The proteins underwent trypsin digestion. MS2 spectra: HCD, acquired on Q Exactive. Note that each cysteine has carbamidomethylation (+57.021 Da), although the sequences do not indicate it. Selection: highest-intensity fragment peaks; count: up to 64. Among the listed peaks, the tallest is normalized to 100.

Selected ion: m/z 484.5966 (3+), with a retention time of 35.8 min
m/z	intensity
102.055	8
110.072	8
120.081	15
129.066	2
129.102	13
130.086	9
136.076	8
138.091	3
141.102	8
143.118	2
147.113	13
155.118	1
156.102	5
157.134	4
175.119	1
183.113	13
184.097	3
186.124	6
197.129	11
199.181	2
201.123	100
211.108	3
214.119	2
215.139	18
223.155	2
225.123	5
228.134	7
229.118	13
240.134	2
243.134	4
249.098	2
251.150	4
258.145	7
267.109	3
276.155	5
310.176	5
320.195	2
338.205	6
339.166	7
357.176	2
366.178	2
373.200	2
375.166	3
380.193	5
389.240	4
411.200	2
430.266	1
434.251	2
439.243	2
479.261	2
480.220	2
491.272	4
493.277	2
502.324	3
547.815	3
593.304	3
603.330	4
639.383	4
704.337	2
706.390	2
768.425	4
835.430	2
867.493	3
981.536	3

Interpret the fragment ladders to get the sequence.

Taking the precursor at m/z 484.5966 with its charge of 3+, we get a neutral mass of 1450.768 Da.

From a start of water plus a proton (19.018), the y ions read from the C-terminal end:
y1 147.113: +128.095 = K
y2 276.155: +129.042 = E
y3 389.240: +113.085 = L/I
y4 502.324: +113.084 = L/I
y5 639.383: +137.059 = H
y6 768.425: +129.042 = E
y7 867.493: +99.068 = V
y8 981.536: +114.043 = N
From the last y ion up to MH+: 470.24 = a gap of unknown composition

Sequence with mass gaps: <gap 470.24>NVEHLLEK. Each L may be isoleucine.

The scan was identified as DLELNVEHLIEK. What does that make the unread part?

The gap of 470.24 is DLEL, calculated 470.238.
Calculated mass 1450.767 Da; observed 1450.768 Da.

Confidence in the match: 99%
Ions assigned: 147.113 y(1) | 276.155 y(2) | 389.240 y(3) | 502.324 y(4) | 639.383 y(5) | 320.195 y(5)^2+ | 768.425 y(6) | 867.493 y(7) | 434.251 y(7)^2+ | 981.536 y(8) | 491.272 y(8)^2+ | 547.815 y(9)^2+ | 229.118 b(2) | 129.102 y(1)-H2O | 130.086 y(1)-NH3 | 258.145 y(2)-H2O | 603.330 y(10)-H2O^2+ | 211.108 b(2)-H2O | 201.123 a(2) | 186.124 internal NV-CO | 214.119 internal NV | 215.139 internal LE-CO | 223.155 internal HL-CO | 225.123 internal LE-H2O | 228.134 internal LN | 243.134 internal LE | 249.098 internal EH-H2O | 251.150 internal HL | 267.109 internal EH | 339.166 internal ELN-H2O | 357.176 internal ELN | 366.178 internal VEH | 380.193 internal EHL | 479.261 internal VEHL | 480.220 internal NVEH | 493.277 internal EHLI | 102.055 Imm-E | 110.072 Imm-H